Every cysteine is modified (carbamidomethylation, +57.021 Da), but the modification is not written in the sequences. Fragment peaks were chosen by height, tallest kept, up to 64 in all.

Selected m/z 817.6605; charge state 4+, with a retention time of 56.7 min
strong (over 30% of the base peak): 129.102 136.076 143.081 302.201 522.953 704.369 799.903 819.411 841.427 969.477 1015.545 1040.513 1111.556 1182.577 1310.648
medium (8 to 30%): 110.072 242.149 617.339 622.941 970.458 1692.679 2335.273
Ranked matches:
1. AAVTTIQQEKDDEIQSSLQAAAQHSQSNIR (0.90)
Modifications: none
Elemental formula: C134H223N43O52
Theoretical neutral mass: 3266.6127 Da
Bonds covered: 11 of 29
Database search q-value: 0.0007
Protein match: Uncharacterized protein (PHATRDRAFT_50043, B7GCQ8)
Neutral mass: 3266.613 Da
Fragment matches: 841.427 y7, 704.369 y6, 1111.556 y10, 1040.513 y9, 143.081 b2, 799.903 y29^4+, 1182.577 y11, 969.477 y8, 1310.648 y12, 242.149 b3, 110.072 H immonium, 617.339 y5

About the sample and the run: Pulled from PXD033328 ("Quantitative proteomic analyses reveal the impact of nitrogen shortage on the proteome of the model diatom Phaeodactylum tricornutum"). Source species: Phaeodactylum tricornutum. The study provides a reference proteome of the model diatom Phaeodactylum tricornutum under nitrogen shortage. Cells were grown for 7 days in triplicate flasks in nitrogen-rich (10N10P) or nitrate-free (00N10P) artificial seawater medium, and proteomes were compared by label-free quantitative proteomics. 20 µg protein stacked in NuPAGE gel, in-gel trypsin digestion, tip-based strong cation exchange into 4 fractions, C18 desalting; nanoLC (Reprosil C18, 140 min gradient) on Q Exactive HF, data-dependent MS/MS. Cleaved with trypsin. Instrument: Q Exactive HF, HCD.